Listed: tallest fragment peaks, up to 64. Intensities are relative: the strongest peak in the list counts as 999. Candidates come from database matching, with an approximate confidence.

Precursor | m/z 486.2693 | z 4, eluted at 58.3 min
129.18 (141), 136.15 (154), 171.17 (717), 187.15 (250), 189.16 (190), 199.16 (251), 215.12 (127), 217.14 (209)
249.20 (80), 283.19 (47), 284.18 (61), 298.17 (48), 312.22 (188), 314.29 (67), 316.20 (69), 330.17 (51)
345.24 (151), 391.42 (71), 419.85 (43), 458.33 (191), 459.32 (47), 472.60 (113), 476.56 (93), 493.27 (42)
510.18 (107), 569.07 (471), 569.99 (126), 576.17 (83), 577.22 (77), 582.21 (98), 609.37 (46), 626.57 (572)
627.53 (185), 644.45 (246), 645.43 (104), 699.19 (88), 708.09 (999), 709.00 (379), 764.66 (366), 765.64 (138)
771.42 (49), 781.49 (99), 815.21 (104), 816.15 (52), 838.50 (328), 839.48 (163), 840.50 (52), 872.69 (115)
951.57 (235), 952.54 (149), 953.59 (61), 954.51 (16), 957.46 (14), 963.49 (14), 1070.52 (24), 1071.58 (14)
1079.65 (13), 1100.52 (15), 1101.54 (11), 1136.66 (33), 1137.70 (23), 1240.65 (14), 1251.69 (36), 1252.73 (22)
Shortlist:
- VVDTLYDGKLGHWLAVR (near certain, 99%)
Modified residues: none
Monoisotopic mass: 1941.0472 Da
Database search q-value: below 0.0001
Measured neutral mass: 1941.048 Da
Residues whose order the peaks leave open: A15-R17
Assigned peaks: 136.15 (immonium Y), 171.17 (a2), 199.16 (b2), 314.29 (b3), 345.24 (y3), 391.42 (y6++), 419.85 (y7++), 458.33 (y4), 459.32 (y4 M+1), 472.60 (y12+++), 476.56 (y8++), 510.18 (y13+++ or b5-H2O), 569.07 (y10++), 582.21 (y15+++), 626.57 (y11++), 644.45 (y5), 645.43 (y5 M+1), 708.09 (y12++), 764.66 (y13++), 781.49 (y6), 815.21 (y14++), 838.50 (y7), 839.48 (y7 M+1), 872.69 (y15++), 951.57 (y8), 952.54 (y8 M+1), 1079.65 (y9), 1136.66 (y10), 1137.70 (y10 M+1), 1251.69 (y11), 1252.73 (y11 M+1)

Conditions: The sample was prepared from Mus musculus. Experimental condition: strain: TX1072 female embryonic stem cell line or derived clone; material: embryonic stem cell nuclear extract; extract: anti-FLAG immunoprecipitation, on-bead digest. Digestion was done with trypsin. Instrument = Orbitrap Fusion; fragmentation = HCD. Fragment masses are of low resolution, good to about 0.5 m/z.